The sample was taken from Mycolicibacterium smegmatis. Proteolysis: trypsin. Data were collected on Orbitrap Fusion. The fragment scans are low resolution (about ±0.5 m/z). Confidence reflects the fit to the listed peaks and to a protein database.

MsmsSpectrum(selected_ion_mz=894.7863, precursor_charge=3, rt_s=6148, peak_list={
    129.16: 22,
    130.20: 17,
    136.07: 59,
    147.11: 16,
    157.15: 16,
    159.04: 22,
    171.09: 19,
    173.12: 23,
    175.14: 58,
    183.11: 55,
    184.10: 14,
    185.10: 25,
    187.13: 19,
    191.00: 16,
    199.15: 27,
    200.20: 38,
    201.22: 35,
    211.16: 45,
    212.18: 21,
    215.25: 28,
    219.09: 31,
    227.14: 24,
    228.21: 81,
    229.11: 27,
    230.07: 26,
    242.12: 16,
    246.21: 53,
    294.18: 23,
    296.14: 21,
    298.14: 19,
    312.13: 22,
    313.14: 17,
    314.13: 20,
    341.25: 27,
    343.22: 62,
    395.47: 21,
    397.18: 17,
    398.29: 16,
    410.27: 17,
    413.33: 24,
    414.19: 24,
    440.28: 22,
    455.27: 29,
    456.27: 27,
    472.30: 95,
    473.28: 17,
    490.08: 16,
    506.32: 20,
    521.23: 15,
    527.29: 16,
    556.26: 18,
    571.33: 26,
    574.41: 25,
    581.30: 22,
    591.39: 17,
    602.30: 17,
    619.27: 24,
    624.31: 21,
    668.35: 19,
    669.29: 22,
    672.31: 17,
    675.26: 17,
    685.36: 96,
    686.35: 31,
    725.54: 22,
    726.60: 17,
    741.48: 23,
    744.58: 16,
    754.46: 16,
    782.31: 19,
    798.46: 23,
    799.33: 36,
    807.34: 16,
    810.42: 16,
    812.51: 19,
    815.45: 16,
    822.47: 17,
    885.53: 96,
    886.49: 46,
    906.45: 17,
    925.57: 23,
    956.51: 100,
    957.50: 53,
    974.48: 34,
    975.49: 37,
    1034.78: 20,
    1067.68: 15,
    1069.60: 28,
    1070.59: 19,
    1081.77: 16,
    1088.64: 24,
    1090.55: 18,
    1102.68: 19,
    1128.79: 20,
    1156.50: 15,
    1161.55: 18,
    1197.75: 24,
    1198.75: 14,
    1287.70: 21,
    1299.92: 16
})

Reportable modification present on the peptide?
Yes, list oxidation on M9.

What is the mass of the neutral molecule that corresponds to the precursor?
2681.337 Da, the result of (m/z minus 1.00728) times 3.

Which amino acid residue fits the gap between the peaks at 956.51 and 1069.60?
The gap amounts to 113.09; the matching residue is leucine or isoleucine (L/I) at residue mass 113.08.

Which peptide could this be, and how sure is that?
INIDYYGSM[Oxidation]TPITQLASINVPEAR (high)

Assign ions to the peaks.
136.07  imm Y
157.15  y(1)-H2O
175.14  y(1)
200.20  a(2)
211.16  b(2)-NH3
228.21  b(2) or y(2)-H2O
246.21  y(2)
341.25  b(3)
343.22  y(6)²⁺
455.27  y(4)-NH3
472.30  y(4)
473.28  y(4) M+1
571.33  y(5)
602.30  b(5)-NH3
619.27  b(5)
668.35  y(6)-NH3
685.36  y(6)
686.35  y(6) M+1
782.31  b(6)
798.46  y(7)
807.34  b(14)²⁺
885.53  y(8)
886.49  y(8) M+1
956.51  y(9)
957.50  y(9) M+1
1069.60  y(10)
1070.59  y(10) M+1
1156.50  b(10)-H2O
1197.75  y(11)
1198.75  y(11) M+1